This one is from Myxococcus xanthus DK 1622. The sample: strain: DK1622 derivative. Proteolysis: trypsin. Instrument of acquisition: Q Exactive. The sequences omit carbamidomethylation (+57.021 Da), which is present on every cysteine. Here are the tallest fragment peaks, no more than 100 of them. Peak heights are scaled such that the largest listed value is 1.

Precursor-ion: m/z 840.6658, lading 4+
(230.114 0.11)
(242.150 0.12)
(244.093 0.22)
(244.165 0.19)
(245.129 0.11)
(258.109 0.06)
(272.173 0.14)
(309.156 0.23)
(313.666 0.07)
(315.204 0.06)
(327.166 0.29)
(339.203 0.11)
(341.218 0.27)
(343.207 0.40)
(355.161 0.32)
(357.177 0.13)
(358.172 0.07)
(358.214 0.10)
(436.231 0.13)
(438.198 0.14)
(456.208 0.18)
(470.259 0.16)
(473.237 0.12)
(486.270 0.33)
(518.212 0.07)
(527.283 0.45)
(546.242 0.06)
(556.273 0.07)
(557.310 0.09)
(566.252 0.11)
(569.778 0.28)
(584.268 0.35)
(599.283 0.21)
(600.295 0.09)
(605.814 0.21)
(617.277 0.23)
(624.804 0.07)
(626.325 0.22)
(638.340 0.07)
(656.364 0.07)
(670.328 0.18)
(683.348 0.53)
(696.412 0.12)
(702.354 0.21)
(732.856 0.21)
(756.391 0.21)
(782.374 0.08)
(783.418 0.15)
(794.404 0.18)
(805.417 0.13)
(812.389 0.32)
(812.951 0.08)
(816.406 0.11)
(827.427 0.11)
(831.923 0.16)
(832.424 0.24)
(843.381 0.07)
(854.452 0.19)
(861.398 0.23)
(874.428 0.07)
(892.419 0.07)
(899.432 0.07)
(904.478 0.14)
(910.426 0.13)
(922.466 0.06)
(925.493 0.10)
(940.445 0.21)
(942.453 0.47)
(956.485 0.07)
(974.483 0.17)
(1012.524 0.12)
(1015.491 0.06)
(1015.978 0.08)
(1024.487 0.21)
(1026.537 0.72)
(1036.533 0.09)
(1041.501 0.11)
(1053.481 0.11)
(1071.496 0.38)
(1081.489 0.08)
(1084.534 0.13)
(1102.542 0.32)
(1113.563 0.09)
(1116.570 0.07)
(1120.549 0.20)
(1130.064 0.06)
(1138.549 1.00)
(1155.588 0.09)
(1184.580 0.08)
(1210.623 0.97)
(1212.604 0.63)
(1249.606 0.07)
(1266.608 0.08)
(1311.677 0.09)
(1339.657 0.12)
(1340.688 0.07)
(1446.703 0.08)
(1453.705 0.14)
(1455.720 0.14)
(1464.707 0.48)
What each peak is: 258.109 (ADA internal) | 272.173 (y2) | 309.156 (TQP-H2O internal) | 313.666 (y6²⁺) | 327.166 (TQP internal) | 339.203 (LQP internal) | 343.207 (y3) | 355.161 (PEQ internal) | 358.172 (QTQ internal) | 358.214 (PFL internal) | 456.208 (PEQT internal) | 486.270 (PFLQ internal) | 546.242 (b5) | 569.778 (y11²⁺) | 584.268 (PEQTQ internal) | 617.277 (b6) | 624.804 (y12-H2O²⁺) | 626.325 (y6) | 683.348 (y7) | 696.412 (PFLQPL internal) | 732.856 (y14²⁺) | 812.389 (y8) | 843.381 (b8-H2O) | 861.398 (b8) | 940.445 (y9) | 974.483 (b9) | 1015.491 (y19-H2O²⁺) | 1015.978 (y19-NH3²⁺) | 1024.487 (y19²⁺) | 1041.501 (y10) | 1084.534 (b10-H2O) | 1102.542 (b10) | 1120.549 (precursor³⁺) | 1138.549 (y11) | 1184.580 (y22-H2O²⁺) | 1266.608 (y12) | 1446.703 (y14-H2O) | 1464.707 (y14)
Shortlist:
1) VETSEAPFLQPLPEQTQPTQPTQEGPADAPR 99%
Modified residues: none; Theoretical neutral mass: 3358.6317 Da; Share of listed intensity explained: 44%; Cleavages seen: 16 of 30; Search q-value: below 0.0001; Observed mass: 3358.634 Da; Stretches of unproven order: V1-E5, P7-F8, P11-L12, P13-Q17, P18-T19, P26-D28, P30-R31